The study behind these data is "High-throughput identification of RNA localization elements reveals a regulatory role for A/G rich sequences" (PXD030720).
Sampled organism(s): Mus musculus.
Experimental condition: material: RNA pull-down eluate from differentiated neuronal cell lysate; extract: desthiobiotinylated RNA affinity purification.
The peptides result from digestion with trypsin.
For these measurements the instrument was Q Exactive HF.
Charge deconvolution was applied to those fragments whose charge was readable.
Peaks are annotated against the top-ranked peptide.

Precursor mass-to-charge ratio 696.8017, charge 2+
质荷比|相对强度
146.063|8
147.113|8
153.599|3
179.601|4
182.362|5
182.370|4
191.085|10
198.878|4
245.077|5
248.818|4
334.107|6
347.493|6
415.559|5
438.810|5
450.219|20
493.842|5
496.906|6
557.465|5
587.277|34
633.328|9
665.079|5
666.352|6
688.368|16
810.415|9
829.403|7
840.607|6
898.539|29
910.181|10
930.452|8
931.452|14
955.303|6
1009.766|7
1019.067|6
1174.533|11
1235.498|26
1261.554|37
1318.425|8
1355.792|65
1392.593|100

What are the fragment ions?
1392.593 precursor+
1261.554 y11+
587.277 y5+
450.219 y4+
191.085 a2+
147.113 y1+
930.452 y8+
829.403 y7+
334.107 b3+

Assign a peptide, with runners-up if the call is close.
MSDETELHSSEK
Certainty: very high

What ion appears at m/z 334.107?
The ion at m/z 334.107 is b3+, corresponding to the first 3 residues (MSD), charge 1+.